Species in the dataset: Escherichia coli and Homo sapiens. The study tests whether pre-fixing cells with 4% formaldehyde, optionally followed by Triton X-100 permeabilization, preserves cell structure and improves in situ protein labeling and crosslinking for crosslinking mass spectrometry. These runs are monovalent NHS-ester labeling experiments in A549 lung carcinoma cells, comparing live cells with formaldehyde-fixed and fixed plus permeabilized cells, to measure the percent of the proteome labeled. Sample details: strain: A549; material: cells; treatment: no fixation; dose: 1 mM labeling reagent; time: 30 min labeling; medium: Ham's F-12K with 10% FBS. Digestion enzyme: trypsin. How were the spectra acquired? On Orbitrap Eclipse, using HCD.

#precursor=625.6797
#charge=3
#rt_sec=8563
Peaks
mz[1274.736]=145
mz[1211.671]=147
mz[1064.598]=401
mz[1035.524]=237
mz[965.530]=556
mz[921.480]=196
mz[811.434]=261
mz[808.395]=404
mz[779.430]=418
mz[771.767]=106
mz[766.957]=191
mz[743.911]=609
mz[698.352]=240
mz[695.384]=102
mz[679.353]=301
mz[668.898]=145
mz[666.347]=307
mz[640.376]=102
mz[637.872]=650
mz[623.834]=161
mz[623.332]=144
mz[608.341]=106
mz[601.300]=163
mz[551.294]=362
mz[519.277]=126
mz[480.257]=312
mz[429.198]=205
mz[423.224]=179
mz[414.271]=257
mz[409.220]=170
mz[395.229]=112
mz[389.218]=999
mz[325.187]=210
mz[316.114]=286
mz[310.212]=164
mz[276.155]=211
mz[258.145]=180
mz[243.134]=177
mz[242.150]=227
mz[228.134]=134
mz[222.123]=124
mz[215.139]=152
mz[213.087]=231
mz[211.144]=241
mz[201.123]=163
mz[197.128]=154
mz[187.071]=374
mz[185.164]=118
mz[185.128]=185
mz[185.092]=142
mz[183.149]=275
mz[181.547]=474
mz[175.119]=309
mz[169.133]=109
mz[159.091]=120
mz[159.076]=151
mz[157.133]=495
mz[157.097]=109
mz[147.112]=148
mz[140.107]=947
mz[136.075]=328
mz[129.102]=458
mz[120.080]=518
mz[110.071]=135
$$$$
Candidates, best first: {"FGK[Propionyl]PDPIVSVIFKDEK": 0.80}
Peak annotations: immonium F 120.080, y1-H2O 129.102, y1 147.112, y2-H2O 258.145, y2 276.155, int. PIV 310.212, b3 389.218, int. PDPI 423.224, y4 519.277, b5 601.300, y11 2+ 637.872, y5 666.347, y12 2+ 695.384, b6 698.352, y13 2+ 743.911, y6 779.430, b7 811.434, y8 965.530, y9 1064.598, y11 1274.736